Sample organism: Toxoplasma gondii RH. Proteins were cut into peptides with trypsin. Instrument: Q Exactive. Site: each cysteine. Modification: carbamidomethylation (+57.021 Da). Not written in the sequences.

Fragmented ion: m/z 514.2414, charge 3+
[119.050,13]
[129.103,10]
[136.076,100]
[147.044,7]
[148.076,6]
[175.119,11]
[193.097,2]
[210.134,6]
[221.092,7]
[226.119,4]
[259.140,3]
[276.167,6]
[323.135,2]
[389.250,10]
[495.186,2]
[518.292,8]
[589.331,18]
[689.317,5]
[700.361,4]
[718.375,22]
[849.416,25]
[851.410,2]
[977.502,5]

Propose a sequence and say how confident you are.
YGDNNKMEAELTR
Match probability: 99%

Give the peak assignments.
y1 at 175.119 | y2 at 276.167 | y3 at 389.250 | y4 at 518.292 | y5 at 589.331 | y6 at 718.375 | y7 at 849.416 | y8 at 977.502 | y12++ at 689.317 | b2 at 221.092 | y2-NH3 at 259.140 | y6-H2O at 700.361 | a2 at 193.097 | imm. Y at 136.076

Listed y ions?
y1, y2, y3, y4, y5, y6, y7, y8 and y12.

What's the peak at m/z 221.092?
That's b2 at m/z 221.092, in other words the first 2 residues (YG), charge 1+.

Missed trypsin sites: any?
Total missed: 1 (after K6).

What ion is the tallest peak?
mz=136.076; ion=imm. Y; description=the immonium ion of tyrosine